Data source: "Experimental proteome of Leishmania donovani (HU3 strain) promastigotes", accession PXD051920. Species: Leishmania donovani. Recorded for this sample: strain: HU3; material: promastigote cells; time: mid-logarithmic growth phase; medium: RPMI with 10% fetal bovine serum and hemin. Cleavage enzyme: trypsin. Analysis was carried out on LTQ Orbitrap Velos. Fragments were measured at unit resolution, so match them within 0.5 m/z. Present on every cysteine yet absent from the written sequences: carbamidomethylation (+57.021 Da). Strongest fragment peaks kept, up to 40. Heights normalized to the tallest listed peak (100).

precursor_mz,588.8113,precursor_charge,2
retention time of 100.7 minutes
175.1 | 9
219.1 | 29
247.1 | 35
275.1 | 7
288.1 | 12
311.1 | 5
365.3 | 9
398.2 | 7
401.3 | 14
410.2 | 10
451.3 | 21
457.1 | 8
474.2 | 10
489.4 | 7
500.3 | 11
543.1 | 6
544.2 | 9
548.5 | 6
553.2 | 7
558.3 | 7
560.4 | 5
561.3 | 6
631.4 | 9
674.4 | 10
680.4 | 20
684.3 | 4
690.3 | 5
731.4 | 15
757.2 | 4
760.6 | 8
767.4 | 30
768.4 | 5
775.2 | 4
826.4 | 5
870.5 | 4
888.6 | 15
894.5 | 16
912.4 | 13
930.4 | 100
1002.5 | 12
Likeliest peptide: VFYSTQYIR 0.99
Modifications: none
Chemical formula: C56H81N13O15
Precursor mass error: +8.9 ppm
Share of listed intensity explained: 58%
Bonds covered: 6 of 8
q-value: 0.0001
Fragment assignments: 175.1: y1, 288.1: y2, 451.3: y3, 680.4: y5, 767.4: y6, 930.4: y7, 247.1: b2, 410.2: b3, 1002.5: b8, 561.3: y4-H2O, 912.4: y7-H2O, 219.1: a2, 768.4: y6 iso1